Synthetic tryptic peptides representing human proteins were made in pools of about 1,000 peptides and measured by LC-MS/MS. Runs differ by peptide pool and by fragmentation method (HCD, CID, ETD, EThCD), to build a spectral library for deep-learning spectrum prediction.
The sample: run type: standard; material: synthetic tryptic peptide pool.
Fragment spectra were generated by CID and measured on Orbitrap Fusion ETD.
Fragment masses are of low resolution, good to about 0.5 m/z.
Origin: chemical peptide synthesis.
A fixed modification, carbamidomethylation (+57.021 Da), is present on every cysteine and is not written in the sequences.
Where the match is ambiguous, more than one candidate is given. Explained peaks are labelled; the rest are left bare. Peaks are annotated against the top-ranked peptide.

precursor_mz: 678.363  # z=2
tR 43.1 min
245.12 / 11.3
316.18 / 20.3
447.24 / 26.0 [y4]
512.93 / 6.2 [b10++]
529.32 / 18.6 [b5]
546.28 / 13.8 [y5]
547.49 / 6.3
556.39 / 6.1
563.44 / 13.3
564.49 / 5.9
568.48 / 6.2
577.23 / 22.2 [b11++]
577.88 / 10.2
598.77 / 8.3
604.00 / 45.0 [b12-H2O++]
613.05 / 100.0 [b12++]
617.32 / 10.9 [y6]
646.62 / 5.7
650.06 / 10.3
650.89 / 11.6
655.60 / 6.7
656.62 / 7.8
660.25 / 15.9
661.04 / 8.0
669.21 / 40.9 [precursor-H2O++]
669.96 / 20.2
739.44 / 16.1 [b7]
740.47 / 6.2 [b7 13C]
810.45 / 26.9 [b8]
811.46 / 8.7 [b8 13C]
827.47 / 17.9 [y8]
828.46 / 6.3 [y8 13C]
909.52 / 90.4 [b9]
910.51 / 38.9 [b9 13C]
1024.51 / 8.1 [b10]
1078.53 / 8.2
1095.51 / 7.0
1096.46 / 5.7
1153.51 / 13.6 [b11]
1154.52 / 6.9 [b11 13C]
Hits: {"DRLGSPLAVDEAL": "99%"}
Formula: C58H98N16O21 | Calculated monoisotopic mass: 1354.7092 Da | Matched intensity: 73% | Cleavages seen: 7 of 12 | Residues whose order the peaks leave open: D1-S5, P6-L7